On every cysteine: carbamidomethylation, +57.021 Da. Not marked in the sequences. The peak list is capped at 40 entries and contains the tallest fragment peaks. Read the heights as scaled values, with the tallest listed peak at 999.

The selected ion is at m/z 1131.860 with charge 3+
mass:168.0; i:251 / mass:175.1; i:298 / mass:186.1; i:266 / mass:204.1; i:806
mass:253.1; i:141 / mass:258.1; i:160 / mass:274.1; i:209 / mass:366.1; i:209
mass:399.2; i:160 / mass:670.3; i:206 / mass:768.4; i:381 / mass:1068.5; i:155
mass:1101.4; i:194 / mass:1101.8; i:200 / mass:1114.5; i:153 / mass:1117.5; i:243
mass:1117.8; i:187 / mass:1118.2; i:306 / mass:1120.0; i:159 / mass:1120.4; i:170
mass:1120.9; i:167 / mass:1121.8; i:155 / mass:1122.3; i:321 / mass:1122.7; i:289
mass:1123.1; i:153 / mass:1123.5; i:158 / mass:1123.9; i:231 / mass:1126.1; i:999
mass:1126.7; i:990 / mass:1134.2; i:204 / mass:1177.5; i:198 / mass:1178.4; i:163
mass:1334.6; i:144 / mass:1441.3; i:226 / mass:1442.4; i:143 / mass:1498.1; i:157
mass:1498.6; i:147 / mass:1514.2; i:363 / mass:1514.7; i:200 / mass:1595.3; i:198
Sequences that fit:
  (+42.01)-SLRLQSSSASYGGGFGGGSCQLGGGRGVSTCSTR: 0.60
Matched peaks: 175.1 [y1] | 258.1 [y2-H2O] | 399.2 [b3] | 1120.0 [b23-H2O^2] | 1126.1 [p-H2O^3] | 1498.1 [y31^2]

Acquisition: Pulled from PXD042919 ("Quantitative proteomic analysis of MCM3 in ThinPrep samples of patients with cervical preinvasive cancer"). Biological source: Homo sapiens. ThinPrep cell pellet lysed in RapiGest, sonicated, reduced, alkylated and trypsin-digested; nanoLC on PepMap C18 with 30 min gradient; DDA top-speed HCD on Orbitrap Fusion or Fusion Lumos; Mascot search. Experimental condition: material: cervical cytology cells (ThinPrep liquid-based sample); method: Orbitrap Fusion Lumos, DDA. Enzyme used for proteolysis: trypsin. MS2 resolution: low (0.5 m/z tolerance).